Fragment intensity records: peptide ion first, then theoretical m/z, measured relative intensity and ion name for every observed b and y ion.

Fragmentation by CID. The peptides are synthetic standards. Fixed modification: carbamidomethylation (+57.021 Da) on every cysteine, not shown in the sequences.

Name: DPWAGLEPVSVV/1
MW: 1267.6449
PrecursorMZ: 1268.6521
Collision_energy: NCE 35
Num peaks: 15
399.166 20 b3
470.203 20 b4
500.308 120 y5
527.225 20 b5
629.350 40 y6
640.309 130 b6
769.352 999 b7
799.456 40 y8
866.404 20 b8
870.493 80 y9
965.473 300 b9
1052.505 190 b10
1056.572 110 y10
1151.573 729 b11
1153.625 30 y11

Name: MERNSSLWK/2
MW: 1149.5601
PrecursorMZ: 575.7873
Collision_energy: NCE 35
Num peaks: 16
261.090 20 b2
333.192 240 y2
409.695 20 b7++
417.191 40 b3
446.276 300 y3
502.735 150 b8++
510.267 60 y8++
531.234 110 b4
533.308 130 y4
618.266 40 b5
620.340 30 y5
705.298 120 b6
734.383 60 y6
818.383 999 b7
890.484 40 y7
1004.462 729 b8

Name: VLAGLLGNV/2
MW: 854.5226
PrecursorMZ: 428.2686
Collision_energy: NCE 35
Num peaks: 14
213.160 70 b2
232.129 30 y2
284.197 50 b3
289.151 250 y3
341.218 60 b4
402.235 839 y4
454.302 999 b5
515.319 20 y5
567.386 390 b6
572.340 70 y6
624.408 50 b7
643.377 90 y7
738.451 140 b8
756.461 50 y8

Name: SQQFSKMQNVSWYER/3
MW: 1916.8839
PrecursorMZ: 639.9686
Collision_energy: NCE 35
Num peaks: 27
216.098 100 b2
304.162 10 y2
327.156 10 y4++
344.156 50 b3
370.672 10 y5++
467.225 100 y3
477.227 10 y7++
483.229 20 b8++
491.225 70 b4
540.251 100 b9++
541.257 30 y8++
578.257 30 b5
589.785 210 b10++
606.777 10 y9++
653.304 130 y4
670.824 50 y10++
706.352 30 b6
714.340 190 y11++
726.340 30 b12++
740.336 649 y5
787.875 460 y12++
837.392 30 b7
839.405 70 y6
851.904 999 y13++
872.393 20 b14++
953.448 60 y7
965.451 30 b8

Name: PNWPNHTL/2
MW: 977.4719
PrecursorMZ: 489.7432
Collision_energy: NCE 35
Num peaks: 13
212.103 708 b2
233.150 187 y2
370.208 125 y3
373.672 166 b6++
384.195 21 y6++
398.182 728 b3
424.196 978 b7++
581.304 999 y5
609.278 62 b5
746.337 166 b6
767.383 666 y6
847.385 62 b7
881.426 125 y7

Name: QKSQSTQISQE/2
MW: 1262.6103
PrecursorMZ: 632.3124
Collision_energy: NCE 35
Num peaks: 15
276.119 200 y2
363.151 666 y3
472.251 200 b4
476.235 466 y4
494.757 133 b9++
559.283 533 b5
568.283 733 y10++
604.294 999 y5
705.341 400 y6
788.390 333 b7
792.373 400 y7
901.474 733 b8
988.506 266 b9
1007.464 466 y9
1116.564 400 b10

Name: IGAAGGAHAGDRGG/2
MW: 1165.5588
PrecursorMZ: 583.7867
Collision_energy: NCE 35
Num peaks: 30
171.113 40 b2
242.150 150 b3
289.162 180 y3
313.187 50 b4
335.157 40 y7++
370.208 130 b5
370.675 10 y8++
382.196 20 b10++
399.186 80 y9++
427.697 320 y10++
439.709 10 b11++
461.210 619 y5
463.215 659 y11++
498.267 160 b7
498.734 999 y12++
517.760 779 b12++
527.245 939 y13++
532.247 829 y6
546.271 460 b13++
635.326 410 b8
669.306 719 y7
706.363 350 b9
740.343 250 y8
763.385 40 b10
797.365 270 y9
854.386 829 y10
878.411 190 b11
925.423 80 y11
996.461 120 y12
1053.482 10 y13